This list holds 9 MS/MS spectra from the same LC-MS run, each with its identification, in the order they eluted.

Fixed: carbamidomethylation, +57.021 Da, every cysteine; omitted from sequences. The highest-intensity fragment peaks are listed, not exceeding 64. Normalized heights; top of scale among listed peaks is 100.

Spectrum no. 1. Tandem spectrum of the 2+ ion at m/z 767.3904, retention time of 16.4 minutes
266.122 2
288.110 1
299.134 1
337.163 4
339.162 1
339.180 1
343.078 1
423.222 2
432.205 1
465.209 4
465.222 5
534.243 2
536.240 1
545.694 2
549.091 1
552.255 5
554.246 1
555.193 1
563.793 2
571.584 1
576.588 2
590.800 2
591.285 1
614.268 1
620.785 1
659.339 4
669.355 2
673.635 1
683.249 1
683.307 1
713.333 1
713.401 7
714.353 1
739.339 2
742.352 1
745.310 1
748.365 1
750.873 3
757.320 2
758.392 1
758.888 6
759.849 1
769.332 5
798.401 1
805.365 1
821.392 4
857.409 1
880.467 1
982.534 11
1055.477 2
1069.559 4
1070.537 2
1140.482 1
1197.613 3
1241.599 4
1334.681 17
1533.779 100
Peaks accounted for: 713.40 y6, 982.53 y9, 1069.56 y10, 1197.61 y11, 1334.68 y12, 337.16 b3, 465.22 b4, 552.26 b5, 821.39 b8, 590.80 y11-NH3^2+, 659.34 y12-NH3^2+, 534.24 b5-H2O, 758.39 precursor-H2O^2+, 758.89 precursor-NH3^2+, 1533.78 precursor
Possible peptides:
#1 AQHQSPATPEQLAR | 0.90
Organism: Caulobacter vibrioides

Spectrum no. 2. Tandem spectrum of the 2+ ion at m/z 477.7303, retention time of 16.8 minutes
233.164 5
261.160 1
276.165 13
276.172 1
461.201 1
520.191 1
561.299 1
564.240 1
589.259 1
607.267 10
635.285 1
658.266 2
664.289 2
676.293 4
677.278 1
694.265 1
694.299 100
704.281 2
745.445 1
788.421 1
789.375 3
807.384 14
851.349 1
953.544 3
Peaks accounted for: 276.17 y2, 607.27 y5, 694.30 y6, 807.38 y7, 261.16 b2, 461.20 y4-NH3, 589.26 y5-H2O, 676.29 y6-H2O, 677.28 y6-NH3, 789.38 y7-H2O, 233.16 a2
Possible peptides:
#1 FLSESDTR | 0.99
Organism: Caulobacter vibrioides

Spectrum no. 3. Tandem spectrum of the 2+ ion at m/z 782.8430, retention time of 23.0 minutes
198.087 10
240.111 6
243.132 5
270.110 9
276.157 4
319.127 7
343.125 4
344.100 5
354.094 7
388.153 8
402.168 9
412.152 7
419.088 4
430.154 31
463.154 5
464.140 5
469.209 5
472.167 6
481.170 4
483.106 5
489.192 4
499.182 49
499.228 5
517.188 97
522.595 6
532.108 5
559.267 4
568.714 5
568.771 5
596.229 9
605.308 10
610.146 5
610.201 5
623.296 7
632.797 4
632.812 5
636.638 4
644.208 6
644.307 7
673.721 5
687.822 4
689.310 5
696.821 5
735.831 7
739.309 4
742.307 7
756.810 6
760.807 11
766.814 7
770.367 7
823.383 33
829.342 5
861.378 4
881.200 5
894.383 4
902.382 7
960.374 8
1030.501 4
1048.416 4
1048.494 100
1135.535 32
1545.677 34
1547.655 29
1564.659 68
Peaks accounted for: 276.16 y2, 605.31 y5, 823.38 y7, 1048.49 y10, 1135.54 y11, 696.82 y13^2+, 430.15 b4, 517.19 b5, 742.31 b8, 829.34 b9, 960.37 b10, 1030.50 y10-H2O, 559.27 y11-H2O^2+, 623.30 y12-H2O^2+, 687.82 y13-H2O^2+, 412.15 b4-H2O, 499.18 b5-H2O, 596.23 b6-H2O, 489.19 a5
Possible peptides:
#1 DGEQSPGASMSLEEK | 0.99
Organism: Caulobacter vibrioides

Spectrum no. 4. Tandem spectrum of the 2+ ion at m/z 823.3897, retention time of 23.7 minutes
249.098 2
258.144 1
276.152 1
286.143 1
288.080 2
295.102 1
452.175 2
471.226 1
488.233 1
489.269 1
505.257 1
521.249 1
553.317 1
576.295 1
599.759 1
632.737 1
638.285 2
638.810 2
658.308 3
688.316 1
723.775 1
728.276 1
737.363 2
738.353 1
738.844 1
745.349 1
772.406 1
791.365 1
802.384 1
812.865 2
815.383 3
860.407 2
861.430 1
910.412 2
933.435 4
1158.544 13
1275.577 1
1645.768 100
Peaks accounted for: 521.25 y4, 658.31 y5, 933.44 y7, 1158.54 y9, 488.23 b5, 860.41 b8, 1645.77 precursor
Possible peptides:
#1 TGITDPQFQHQMSR | 0.90
Organism: Caulobacter vibrioides

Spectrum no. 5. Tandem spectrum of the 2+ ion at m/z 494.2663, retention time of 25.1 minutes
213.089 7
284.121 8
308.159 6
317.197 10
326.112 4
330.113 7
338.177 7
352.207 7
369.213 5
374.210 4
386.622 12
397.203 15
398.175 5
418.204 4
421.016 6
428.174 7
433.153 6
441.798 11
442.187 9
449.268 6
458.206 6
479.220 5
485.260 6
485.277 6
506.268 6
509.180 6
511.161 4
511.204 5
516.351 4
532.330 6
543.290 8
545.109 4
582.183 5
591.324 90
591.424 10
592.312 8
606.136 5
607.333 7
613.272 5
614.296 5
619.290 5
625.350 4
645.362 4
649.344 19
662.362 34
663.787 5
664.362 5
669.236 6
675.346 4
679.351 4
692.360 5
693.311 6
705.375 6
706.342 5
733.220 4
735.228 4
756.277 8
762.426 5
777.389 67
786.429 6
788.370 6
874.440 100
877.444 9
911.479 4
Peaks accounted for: 338.18 y2, 591.32 y5, 662.36 y6, 777.39 y7, 874.44 y8, 397.20 b4, 308.16 b3-H2O, 369.21 a4, 485.26 precursor-H2O^2+, 213.09 PD internal
Possible peptides:
#1 LPDAPGVYR | 0.99
Organism: Caulobacter vibrioides

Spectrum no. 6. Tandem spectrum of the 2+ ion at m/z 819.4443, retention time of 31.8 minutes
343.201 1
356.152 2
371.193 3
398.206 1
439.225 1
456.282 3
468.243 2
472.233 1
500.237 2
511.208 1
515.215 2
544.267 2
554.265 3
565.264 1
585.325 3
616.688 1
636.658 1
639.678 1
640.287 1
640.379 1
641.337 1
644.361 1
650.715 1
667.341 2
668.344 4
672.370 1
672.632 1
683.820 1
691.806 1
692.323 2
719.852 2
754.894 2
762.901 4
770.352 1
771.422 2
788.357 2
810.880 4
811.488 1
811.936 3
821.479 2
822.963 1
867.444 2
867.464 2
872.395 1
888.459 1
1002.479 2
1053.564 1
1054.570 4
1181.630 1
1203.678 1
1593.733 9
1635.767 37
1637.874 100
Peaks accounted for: 439.23 y3, 554.27 y4, 667.34 y5, 867.46 y7, 1053.56 y9, 641.34 y11^2+, 762.90 y13^2+, 456.28 b4, 585.33 b5, 672.37 b6, 771.42 b7, 1181.63 b11-H2O, 644.36 a6, 1637.87 precursor
Possible peptides:
#1 IKDVESVTVIDYTR | 0.90
Organism: Caulobacter vibrioides

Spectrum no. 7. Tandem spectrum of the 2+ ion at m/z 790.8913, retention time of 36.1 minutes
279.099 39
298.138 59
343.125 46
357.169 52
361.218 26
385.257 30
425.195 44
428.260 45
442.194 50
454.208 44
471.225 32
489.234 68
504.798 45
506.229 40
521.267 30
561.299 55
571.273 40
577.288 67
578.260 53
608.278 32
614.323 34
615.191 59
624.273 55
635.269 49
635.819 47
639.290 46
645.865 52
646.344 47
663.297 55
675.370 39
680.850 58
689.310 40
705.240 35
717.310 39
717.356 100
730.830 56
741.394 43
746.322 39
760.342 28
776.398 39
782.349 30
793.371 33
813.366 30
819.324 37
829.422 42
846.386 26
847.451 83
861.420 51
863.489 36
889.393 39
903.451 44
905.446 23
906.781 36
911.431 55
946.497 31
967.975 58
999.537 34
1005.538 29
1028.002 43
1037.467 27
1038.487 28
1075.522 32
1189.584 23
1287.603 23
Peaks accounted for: 675.37 y6, 776.40 y7, 847.45 y8, 946.50 y9, 1189.58 y11, 279.10 b2, 506.23 b4, 635.27 b5, 829.42 y8-H2O, 717.31 b6-NH3, 889.39 b8-NH3
Possible peptides:
#1 YDLNEVATPQGFAR | 0.99
Organism: Caulobacter vibrioides

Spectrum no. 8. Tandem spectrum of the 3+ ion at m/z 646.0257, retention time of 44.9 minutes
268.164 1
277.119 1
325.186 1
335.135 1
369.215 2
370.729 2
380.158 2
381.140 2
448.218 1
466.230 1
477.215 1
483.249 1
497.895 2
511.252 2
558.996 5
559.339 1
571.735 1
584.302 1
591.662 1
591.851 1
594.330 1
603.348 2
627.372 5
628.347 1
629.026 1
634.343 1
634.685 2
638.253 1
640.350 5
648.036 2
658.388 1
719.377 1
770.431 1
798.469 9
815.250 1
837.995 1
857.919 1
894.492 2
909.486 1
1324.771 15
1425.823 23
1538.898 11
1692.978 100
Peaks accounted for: 627.37 y5, 370.73 y6^2+, 591.85 y10^2+, 1324.77 y12, 1425.82 y13, 1538.90 y14, 798.47 y15^2+, 1692.98 y16, 511.25 b5, 838.00 y16-H2O^2+, 380.16 b4-H2O, 381.14 b4-NH3, 640.35 precursor-NH3^3+, 268.16 PGL internal, 369.22 PGLT internal
Possible peptides:
#1 ENPGLTAATLVELAQRPR | 0.90
Organism: Caulobacter vibrioides

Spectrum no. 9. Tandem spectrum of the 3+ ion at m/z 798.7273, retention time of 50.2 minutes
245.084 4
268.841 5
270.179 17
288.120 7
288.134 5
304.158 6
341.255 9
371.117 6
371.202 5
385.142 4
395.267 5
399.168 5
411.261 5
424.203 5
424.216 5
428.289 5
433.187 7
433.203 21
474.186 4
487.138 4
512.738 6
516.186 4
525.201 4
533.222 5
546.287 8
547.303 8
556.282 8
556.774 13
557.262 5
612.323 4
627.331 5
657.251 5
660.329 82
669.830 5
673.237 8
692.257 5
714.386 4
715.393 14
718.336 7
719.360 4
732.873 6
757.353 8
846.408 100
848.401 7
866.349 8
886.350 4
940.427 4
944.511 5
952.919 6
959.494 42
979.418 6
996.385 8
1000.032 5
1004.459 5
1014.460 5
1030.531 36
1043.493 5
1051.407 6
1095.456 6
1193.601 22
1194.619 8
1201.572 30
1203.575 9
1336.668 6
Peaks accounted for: 304.16 y2, 433.20 y3, 546.29 y4, 660.33 y5, 846.41 y6, 959.49 y7, 1030.53 y8, 1193.60 y9, 270.18 b3, 1201.57 b13, 1004.46 y18-H2O^2+, 940.43 b10-H2O, 288.12 GET internal
Possible peptides:
#1 GVLVSNSDGETAAYALWNLEER | 0.90
Organism: Caulobacter vibrioides

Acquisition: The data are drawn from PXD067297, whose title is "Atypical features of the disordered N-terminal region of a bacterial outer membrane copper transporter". In terms of species, the sample is from Caulobacter vibrioides NA1000. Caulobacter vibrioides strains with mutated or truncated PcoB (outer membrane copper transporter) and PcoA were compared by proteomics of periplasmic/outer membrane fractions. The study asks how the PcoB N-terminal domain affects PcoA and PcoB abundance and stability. Sample details: strain: NA1000; medium: PYE. Digestion protease: trypsin. Acquired on timsTOF Pro.